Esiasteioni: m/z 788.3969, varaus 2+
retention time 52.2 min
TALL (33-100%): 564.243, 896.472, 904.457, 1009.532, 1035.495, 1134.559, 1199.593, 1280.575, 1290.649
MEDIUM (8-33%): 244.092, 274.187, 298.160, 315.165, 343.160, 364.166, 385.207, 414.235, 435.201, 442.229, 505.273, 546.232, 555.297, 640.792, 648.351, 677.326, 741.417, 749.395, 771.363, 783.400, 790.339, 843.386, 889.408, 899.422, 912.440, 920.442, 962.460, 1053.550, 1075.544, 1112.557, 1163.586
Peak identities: y3 +C[Carbamidomethyl]GK at 364.17, y4 +A at 435.20, y5 +E at 564.24, y6 +I at 677.33, y8 +NL at 904.46, y9 +M at 1035.50, y10 +V at 1134.56, y12 +GV at 1290.65, b4 at 343.16, b5 +V at 442.23, y5-18 at 546.23, a4 at 315.17, a5 at 414.24, int N[Deamidated]AG at 244.09
Peptide call: VN[Deamidated]AGVVMNLIEAC[Carbamidomethyl]GK (confidence 0.95)
Modifications: deamidation on N2 and carbamidomethylation on C13; Mass error: -0.3 ppm; Matched intensity: 48%; Bonds covered: 9 of 14; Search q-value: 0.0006; Residues the ladder does not order: V1-A3, N8-L9, C13-K15

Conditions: Origin (species): Polytomella sp. SAG 198.80. Experimental condition: strain: SAG 198.80; material: cells; medium: HAP medium with acetate (1 gC/L); time: exponential growth phase. Protease: trypsin. Instrument for these spectra: Q Exactive HF.